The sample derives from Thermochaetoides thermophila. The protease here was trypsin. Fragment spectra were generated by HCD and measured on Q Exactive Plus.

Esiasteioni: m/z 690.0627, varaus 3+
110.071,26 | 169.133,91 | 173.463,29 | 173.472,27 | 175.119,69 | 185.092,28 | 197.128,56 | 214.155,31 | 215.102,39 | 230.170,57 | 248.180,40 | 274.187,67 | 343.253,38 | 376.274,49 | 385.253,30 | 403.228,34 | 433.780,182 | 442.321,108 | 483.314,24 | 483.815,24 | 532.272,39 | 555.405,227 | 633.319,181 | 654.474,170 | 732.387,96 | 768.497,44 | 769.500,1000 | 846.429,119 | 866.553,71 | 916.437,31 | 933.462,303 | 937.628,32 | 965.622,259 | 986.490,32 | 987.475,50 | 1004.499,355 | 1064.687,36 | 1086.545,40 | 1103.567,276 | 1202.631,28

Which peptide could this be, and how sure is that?
[TMT6plex]-LVLVDPVVASNVTEEVR (firm, 99%)

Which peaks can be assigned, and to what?
internal PV-CO 169.133
y1 175.119
internal PV 197.128
internal VD 215.102
whole tag 230.170
y2 274.187
b1 343.253
y3 403.228
b2 442.321
y4 532.272
b3 555.405
y5 633.319
b4 654.474
y6 732.387
b5 769.500
y7 846.429
b6 866.553
y8-NH3 916.437
y8 933.462
a7 937.628
b7 965.622
y9-H2O 986.490
y9-NH3 987.475
y9 1004.499
b8 1064.687
y10-NH3 1086.545
y10 1103.567
y11 1202.631